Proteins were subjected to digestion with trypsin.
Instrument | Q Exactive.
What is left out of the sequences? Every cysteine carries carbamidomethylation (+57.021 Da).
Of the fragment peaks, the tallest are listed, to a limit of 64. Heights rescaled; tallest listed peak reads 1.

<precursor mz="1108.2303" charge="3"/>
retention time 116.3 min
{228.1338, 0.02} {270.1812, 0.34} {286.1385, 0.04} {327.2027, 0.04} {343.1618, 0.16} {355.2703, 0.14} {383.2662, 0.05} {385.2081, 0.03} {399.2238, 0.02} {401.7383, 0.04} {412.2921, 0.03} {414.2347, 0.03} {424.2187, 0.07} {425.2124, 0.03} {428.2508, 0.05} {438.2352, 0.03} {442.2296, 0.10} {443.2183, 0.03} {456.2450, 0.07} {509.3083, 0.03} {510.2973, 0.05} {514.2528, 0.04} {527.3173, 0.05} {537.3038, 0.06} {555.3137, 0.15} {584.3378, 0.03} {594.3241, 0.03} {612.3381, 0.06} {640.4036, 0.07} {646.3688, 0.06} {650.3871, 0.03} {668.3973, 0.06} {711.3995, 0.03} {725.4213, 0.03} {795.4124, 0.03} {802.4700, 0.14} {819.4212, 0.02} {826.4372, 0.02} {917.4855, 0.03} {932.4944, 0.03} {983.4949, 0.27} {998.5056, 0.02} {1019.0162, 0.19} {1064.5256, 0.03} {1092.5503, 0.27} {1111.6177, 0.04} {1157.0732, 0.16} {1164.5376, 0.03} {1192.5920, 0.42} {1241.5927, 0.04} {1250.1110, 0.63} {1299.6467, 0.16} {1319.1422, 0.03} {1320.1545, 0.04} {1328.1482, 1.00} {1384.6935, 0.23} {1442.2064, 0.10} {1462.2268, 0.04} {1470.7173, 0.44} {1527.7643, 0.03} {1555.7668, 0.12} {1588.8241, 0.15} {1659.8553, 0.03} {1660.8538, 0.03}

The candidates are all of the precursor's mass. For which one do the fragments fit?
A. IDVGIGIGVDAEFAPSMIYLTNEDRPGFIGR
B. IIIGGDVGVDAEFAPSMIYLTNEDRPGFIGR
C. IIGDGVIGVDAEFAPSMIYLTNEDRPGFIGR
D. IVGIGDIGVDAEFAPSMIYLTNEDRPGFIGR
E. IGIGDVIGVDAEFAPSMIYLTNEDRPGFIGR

The answer is IVGIGDIGVDAEFAPSMIYLTNEDRPGFIGR, option D.

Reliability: secure
Fragment matches:
228.1338 → internal GIG
270.1812 → b3
286.1385 → internal IGD
327.2027 → internal VGIG
343.1618 → internal GIGD
355.2703 → a4
383.2662 → b4
385.2081 → internal DIGV
399.2238 → internal IGDI
401.7383 → y7++
527.3173 → a6
537.3038 → b6-H2O
555.3137 → b6
640.4036 → a7
646.3688 → y6
650.3871 → b7-H2O
668.3973 → b7
725.4213 → b8
802.4700 → y7
983.4949 → y17++
1019.0162 → y18++
1092.5503 → y19++
1157.0732 → y20++
1192.5920 → y21++
1241.5927 → y22-NH3++
1250.1110 → y22++
1299.6467 → y23++
1319.1422 → y24-H2O++
1328.1482 → y24++
1384.6935 → y25++
1442.2064 → y26++
1470.7173 → y27++
1555.7668 → y29++